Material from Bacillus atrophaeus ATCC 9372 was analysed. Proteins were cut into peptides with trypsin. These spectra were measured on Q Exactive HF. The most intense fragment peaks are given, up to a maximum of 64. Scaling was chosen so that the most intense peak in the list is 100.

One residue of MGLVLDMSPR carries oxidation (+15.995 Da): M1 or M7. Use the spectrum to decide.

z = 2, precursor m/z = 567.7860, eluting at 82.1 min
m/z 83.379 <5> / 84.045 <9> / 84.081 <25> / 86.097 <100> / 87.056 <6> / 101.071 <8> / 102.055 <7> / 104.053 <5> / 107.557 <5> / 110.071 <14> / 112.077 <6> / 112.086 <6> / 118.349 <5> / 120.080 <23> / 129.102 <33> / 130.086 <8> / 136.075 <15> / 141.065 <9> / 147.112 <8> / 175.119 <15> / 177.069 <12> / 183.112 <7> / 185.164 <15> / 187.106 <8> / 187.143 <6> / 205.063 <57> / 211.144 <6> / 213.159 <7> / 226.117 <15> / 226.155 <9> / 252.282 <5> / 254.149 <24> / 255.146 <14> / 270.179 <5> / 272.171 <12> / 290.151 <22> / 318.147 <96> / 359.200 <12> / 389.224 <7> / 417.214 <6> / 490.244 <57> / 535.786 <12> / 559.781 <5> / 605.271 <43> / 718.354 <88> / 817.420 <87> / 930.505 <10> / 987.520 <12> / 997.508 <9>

The site of modification is M1; the peptide is M(+15.99)GLVLDMSPR. Putting the modification on M1 matches b(3) at 318.147, y(6) at 718.354 and y(7) at 817.420; putting it on M7 does not.

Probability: 99%
Peak identities: {"86.10": "Imm-L/I", "104.05": "Imm-M", "112.09": "Imm-R-NH3", "141.07": "b(2)-CH4SO", "175.12": "y(1)", "177.07": "a(2)", "185.16": "int LV-CO", "205.06": "b(2)", "213.16": "int LV", "254.15": "b(3)-CH4SO", "255.15": "y(2)-NH3", "270.18": "int GLV", "272.17": "y(2)", "290.15": "a(3)", "318.15": "b(3)", "359.20": "y(3)", "417.21": "b(4)", "490.24": "y(4)", "535.79": "p-CH4SO++", "605.27": "y(5)", "718.35": "y(6)", "817.42": "y(7)", "930.51": "y(8)", "987.52": "y(9)"}